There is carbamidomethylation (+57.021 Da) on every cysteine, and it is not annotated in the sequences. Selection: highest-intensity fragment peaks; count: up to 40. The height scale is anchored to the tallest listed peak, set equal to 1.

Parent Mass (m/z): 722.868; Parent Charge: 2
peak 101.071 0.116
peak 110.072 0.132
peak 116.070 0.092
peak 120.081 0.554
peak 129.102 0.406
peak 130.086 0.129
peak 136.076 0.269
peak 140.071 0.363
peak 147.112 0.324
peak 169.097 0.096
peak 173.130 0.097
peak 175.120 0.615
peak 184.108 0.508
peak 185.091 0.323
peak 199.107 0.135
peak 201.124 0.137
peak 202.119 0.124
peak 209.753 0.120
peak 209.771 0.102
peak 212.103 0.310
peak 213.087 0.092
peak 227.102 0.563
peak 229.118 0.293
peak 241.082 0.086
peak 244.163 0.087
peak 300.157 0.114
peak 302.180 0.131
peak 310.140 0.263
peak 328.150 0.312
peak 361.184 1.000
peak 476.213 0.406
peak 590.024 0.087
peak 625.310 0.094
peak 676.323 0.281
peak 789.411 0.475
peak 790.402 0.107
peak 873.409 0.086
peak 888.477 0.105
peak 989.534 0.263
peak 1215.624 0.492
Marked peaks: y1+ +R (175.120), y3+ +GE (361.184), y4+ +N[+0.9840] (476.213), y6+ +TV (676.323), y7+ +L (789.411), y8+ +V (888.477), y9+ +T (989.534), y11+ +PE (1215.624), b2-H2O+ (212.103), b2-NH3+ (213.087), b3-NH3+ (310.140), a1+ (101.071), a2+ (202.119), internal TV-CO (173.130), internal TP (199.107), internal TV (201.124), internal PE (227.102), internal TPE (328.150)
Sequences that fit:
1) QTPETVLTVN[+0.9840]GER 0.99
Modifications: deamidation on N10; Chemical formula: C60H101N17O24; Monoisotopic mass: 1443.7205 Da; Explained intensity: 56%; Bond coverage: 8 of 12; From protein: Uncharacterized protein (PTTT1_LOCUS48181, A0A8J9TEN4); Position in protein: 96-108; Observed mass: 1443.721 Da

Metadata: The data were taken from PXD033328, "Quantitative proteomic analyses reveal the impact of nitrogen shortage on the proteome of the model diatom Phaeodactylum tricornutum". Sample species: Phaeodactylum tricornutum. Conditions of this sample: strain: Pt1 CCMP2561; material: cells; time: 7 days. The protein sample was treated with trypsin for digestion. Fragmentation was carried out by HCD, with Q Exactive HF as the instrument.